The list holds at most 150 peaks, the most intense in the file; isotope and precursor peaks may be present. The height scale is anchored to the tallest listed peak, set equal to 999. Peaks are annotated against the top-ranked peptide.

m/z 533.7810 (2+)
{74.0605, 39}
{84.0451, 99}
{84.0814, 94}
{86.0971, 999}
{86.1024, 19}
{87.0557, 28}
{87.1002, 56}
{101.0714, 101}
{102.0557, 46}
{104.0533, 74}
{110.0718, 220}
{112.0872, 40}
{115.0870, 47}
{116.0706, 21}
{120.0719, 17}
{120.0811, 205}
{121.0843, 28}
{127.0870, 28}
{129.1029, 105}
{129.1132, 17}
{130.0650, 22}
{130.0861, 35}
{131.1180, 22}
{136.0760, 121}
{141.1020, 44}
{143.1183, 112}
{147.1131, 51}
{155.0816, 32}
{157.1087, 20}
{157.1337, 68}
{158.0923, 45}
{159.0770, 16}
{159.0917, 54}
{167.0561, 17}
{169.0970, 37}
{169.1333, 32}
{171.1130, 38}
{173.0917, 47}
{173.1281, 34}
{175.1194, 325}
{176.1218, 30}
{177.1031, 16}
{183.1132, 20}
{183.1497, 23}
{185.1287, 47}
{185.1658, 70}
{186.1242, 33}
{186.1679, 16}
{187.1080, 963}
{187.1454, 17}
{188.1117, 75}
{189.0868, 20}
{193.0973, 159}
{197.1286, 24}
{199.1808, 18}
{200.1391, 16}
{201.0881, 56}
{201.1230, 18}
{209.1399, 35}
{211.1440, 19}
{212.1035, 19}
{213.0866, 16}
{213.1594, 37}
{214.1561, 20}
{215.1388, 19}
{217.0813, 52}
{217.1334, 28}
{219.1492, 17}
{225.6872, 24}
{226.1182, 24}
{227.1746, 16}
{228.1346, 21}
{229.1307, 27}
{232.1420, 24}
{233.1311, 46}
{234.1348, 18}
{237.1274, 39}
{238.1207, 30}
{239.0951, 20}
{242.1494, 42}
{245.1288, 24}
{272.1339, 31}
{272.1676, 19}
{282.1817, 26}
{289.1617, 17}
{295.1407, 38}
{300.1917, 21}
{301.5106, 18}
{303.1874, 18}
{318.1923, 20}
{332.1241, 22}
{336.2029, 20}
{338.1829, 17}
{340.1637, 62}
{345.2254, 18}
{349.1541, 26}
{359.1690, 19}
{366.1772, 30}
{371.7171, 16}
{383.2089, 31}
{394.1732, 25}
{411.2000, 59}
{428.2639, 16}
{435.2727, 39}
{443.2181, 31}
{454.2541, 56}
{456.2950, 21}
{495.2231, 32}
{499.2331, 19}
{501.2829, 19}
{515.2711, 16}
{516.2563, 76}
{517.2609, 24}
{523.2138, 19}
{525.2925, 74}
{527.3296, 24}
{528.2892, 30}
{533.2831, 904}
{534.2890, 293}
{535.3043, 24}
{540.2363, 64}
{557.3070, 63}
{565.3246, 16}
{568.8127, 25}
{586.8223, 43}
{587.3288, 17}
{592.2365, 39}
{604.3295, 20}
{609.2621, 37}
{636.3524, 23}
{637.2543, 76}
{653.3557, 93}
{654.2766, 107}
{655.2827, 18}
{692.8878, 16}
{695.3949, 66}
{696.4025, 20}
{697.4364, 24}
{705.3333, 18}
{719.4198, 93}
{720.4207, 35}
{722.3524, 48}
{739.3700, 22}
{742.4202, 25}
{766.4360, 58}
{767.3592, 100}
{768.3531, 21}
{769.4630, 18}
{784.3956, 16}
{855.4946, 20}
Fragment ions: 86.0971 = imm. L/I; 187.1080 = y2; 654.2766 = b6; 101.0714 = imm. Q; 767.3592 = b7; 84.0451 = imm. E-H2O; 637.2543 = b6-NH3; 188.1117 = y2 isotope; 540.2363 = b5; 340.1637 = b3; 411.2000 = b4; 87.1002 = imm. L/I isotope; 102.0557 = imm. E; 169.0970 = y2-H2O; 87.0557 = a1; 282.1817 = y3-H2O; 394.1732 = b4-NH3; 739.3700 = a7; 300.1917 = y3; 523.2138 = b5-NH3; 212.1035 = b2; 655.2827 = b6 isotope
Ranking:
  (cam)-GPQAENILPA (70%)
Measured neutral mass: 1065.547 Da

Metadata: Sample species: Streptomyces peucetius subsp. caesius. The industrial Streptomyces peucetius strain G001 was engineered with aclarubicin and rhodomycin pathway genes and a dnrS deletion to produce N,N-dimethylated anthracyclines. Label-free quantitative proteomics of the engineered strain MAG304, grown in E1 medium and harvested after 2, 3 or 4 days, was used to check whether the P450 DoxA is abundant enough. For digestion, trypsin was used. Mass spectrometer: Q Exactive HF. Fragmentation method: HCD.